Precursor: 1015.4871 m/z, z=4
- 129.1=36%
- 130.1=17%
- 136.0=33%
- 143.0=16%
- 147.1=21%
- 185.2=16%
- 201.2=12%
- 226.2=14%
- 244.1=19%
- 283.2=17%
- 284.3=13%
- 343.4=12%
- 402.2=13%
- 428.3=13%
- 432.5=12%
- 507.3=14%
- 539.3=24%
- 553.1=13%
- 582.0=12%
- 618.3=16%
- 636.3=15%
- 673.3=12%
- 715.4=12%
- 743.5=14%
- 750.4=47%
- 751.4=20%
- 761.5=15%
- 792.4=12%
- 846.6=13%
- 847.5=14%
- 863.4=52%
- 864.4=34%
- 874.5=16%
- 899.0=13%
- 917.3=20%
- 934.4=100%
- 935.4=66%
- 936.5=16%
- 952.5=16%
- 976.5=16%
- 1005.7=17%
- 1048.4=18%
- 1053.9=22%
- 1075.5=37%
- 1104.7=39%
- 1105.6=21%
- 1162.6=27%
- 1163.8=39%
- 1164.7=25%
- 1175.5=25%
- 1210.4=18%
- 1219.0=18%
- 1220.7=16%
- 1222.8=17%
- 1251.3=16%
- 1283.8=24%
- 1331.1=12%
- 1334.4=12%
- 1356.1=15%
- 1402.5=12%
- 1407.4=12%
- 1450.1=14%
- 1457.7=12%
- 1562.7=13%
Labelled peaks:
- 129.1: y1-H2O
- 136.0: Y immonium
- 143.0: a2
- 147.1: y1
- 507.3: y4
- 618.3: y5-H2O
- 636.3: y5
- 715.4: b7-H2O
- 750.4: y6
- 751.4: y6 13C
- 863.4: y7
- 864.4: y7 13C
- 934.4: y8
- 935.4: y8 13C
- 976.5: b9
- 1104.7: y10
- 1105.6: y10 13C
- 1175.5: y11
- 1219.0: b23++
Peptide: GILGYTQDQVVSTDFNGDTHSSIFDADAGIALNENFVK - fairly high
Modifications: none
Elemental formula: C178H268N46O63
Monoisotopic mass: 4057.9181 Da
Matched intensity: 45%
Measured neutral mass: 4057.919 Da

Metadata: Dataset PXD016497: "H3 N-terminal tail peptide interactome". The sample originates from Xenopus laevis. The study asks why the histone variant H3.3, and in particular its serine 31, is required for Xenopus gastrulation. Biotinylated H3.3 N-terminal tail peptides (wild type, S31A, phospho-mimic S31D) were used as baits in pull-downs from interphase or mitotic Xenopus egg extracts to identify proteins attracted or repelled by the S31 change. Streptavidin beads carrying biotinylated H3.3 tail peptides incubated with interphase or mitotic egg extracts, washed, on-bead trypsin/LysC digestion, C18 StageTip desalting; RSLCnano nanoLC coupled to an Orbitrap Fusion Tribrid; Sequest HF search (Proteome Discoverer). The sample: material: egg extract; extract: biotinylated H3.3 N-terminal tail peptide pull-down, streptavidin beads. The proteins were cleaved with trypsin. Peptides were fragmented with HCD. MS2 resolution: low (0.5 m/z tolerance).